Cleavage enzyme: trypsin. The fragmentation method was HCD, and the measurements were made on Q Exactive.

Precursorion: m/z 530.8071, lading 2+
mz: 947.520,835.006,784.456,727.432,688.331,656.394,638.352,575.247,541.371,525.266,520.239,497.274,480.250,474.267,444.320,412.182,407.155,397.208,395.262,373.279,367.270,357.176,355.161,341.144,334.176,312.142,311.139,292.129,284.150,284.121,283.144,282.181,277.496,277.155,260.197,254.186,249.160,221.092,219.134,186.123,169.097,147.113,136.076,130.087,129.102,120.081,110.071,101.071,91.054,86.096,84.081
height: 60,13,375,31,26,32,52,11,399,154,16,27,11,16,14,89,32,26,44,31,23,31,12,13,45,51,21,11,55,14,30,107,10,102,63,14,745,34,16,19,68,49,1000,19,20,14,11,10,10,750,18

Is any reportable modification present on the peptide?
None.

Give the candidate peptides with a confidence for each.
LYGADPAIIK - 0.99

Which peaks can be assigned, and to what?
y1+ 147.113, y2+ 260.197, y3+ 373.279, y4+ 444.320, y5+ 541.371, y6+ 656.394, y7+ 727.432, y8+ 784.456, y9+ 947.520, y9++ 474.267, b2+ 277.155, b3+ 334.176, b5+ 520.239, b7+ 688.331, y1-H2O+ 129.102, y1-NH3+ 130.087, a2+ 249.160, int(PA) 169.097, int(YG) 221.092, int(PAI) 282.181, int(YGA) 292.129, int(GADP) 341.144, int(ADPA) 355.161, int(DPAI) 397.208, int(YGAD) 407.155, imm K-NH3 84.081, imm L/I 86.096, imm Y 136.076

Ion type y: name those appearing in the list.
y1, y2, y3, y4, y5, y6, y7, y8 and y9.

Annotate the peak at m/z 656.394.
m/z 656.394, ion y6+, the last 6 residues (DPAIIK), charge 1+.

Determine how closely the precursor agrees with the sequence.
The error is +3.0 ppm, given a calculated m/z of 530.8055.

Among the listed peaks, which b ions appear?
b2, b3, b5 and b7.